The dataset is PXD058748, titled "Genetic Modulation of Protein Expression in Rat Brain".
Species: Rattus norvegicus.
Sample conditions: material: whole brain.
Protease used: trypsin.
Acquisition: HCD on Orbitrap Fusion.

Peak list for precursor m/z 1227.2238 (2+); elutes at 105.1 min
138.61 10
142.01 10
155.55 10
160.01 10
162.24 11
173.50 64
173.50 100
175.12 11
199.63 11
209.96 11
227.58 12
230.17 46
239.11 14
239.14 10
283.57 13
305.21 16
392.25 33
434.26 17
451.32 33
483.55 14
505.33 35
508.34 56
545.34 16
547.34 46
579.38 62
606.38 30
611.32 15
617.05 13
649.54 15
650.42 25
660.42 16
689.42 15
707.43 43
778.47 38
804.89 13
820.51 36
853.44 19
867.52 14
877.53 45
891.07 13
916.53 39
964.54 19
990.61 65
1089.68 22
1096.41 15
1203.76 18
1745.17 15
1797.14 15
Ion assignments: 451.32 is y1, 508.34 is y2, 579.38 is y3, 650.42 is y4, 778.47 is y5, 964.54 is y7, 392.25 is b1, 505.33 is b2, 606.38 is b3, 707.43 is b4, 820.51 is b5, 877.53 is b6, 990.61 is b7, 1089.68 is b8, 689.42 is b4-H2O, 305.21 is whole tag
Match: (tmtpro)-SLTTLGLVISSLADQAAGK(tmtpro)
Match probability: 99%
Molecular formula: C96[13C]14H191N23[15N]4O34 | Theoretical neutral mass: 2452.4398 Da | Bond coverage: 14 of 18 | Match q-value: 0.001 | From protein: Kinesin family member 13A (Kif13a, A0ABK0LCV2) | Location: 278-296 | Observed mass: 2452.433 Da | Order taken from the database: I9-L12, A13-D14